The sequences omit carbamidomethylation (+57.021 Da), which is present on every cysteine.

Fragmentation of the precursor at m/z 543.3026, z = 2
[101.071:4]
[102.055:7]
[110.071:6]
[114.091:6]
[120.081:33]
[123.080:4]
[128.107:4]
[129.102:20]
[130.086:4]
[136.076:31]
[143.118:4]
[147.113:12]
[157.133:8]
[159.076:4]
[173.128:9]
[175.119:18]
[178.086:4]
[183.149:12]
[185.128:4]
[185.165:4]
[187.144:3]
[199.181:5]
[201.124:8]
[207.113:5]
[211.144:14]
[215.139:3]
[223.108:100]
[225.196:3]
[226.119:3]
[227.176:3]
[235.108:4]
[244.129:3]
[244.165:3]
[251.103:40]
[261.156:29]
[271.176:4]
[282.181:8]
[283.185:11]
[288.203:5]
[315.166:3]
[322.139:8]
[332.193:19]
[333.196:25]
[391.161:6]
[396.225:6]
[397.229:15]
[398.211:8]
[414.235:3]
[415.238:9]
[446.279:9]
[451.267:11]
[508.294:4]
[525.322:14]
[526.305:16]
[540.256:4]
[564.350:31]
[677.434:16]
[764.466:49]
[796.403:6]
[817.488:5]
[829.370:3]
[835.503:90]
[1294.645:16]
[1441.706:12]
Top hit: SYASILYLR
Conf.: very strong, 99%
Formula: C51H80N12O14
Theoretical neutral mass: 1084.5917 Da
Error: -1.0 ppm
Intensity explained: 54%
Cleavages seen: 7 of 8
Measured neutral mass: 1084.591 Da
Annotated peaks:
immonium Y: 136.076
int(AS): 159.076
int(SI-CO): 173.128
y1+: 175.119
int(IL-CO): 199.181
int(SI): 201.124
int(YA-CO): 207.113
a2+: 223.108
int(IL): 227.176
int(YA): 235.108
b2+: 251.103
y2-NH3+: 271.176
y2+: 288.203
b3+: 322.139
b4-H2O+: 391.161
y3+: 451.267
y4+: 564.350
y5+: 677.434
y6+: 764.466
y7-H2O+: 817.488
y7+: 835.503

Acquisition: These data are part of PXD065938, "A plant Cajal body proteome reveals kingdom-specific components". The sample originates from Nicotiana benthamiana. Sample details: material: leaf nuclear fractions and isolated Cajal bodies; extract: fluorescence-activated sorted nuclei and particles, crosslink reversed; method: label-free, Orbitrap Exploris 480, top20 HCD; pooled peak list. Proteolytic enzyme: trypsin. The peak lists were processed by MaxQuant, which moves fragments of known charge to their 1+ m/z.